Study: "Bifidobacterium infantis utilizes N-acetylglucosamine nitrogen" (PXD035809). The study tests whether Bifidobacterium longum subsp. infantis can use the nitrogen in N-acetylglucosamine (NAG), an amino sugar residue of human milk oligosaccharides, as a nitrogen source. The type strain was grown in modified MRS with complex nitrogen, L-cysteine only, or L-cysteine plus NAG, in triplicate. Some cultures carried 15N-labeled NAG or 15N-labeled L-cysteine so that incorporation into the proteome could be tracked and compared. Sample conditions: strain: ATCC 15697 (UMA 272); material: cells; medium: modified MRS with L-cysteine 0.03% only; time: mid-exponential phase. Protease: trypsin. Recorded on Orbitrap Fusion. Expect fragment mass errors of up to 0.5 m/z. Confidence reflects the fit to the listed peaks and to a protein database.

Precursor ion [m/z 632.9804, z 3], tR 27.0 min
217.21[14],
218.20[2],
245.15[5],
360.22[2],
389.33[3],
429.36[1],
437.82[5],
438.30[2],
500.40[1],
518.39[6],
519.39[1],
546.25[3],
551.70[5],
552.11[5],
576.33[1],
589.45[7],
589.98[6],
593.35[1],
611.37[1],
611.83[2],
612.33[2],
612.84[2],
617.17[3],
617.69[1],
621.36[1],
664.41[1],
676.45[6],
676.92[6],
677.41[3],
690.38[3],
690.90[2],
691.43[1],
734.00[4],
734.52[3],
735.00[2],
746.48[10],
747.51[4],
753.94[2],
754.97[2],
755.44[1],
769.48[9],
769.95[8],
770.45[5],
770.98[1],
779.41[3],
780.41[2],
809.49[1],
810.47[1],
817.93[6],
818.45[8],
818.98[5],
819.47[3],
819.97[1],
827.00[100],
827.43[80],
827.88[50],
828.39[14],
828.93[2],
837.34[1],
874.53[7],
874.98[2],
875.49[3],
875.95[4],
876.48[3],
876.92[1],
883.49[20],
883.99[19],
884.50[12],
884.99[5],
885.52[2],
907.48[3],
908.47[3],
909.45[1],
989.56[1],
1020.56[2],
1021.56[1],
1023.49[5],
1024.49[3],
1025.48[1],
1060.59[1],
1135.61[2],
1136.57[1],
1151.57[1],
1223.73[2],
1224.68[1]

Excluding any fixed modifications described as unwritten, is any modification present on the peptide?
No.

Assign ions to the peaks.
  389.33 y3
  518.39 y4
  746.48 y6
  874.53 y7
  437.82 y7++
  989.56 y8
  676.45 y11++
  734.00 y12++
  769.48 y13++
  827.00 y14++
  883.49 y15++
  245.15 b2
  360.22 b3
  546.25 b5
  908.47 b8
  1023.49 b9
  690.38 b12++
  875.95 b15++
  817.93 y14-H2O++
  217.21 a2
  519.39 y4 isotope
  747.51 y6 isotope
  909.45 b8 isotope
  1024.49 b9 isotope

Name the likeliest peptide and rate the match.
MIDADKYADKIDELEK
Probability correct: 99%
Also possible: none found

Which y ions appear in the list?
y3, y4, y6, y7, y8, y11, y12, y13, y14 and y15.

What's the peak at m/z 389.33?
That peak, m/z 389.33, is y3: the last 3 residues (LEK), charge 1+.

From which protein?
Fructose-6-phosphate phosphoketolase (Blon_1722, B7GSW8, Bifidobacterium longum), residues 764 to 779.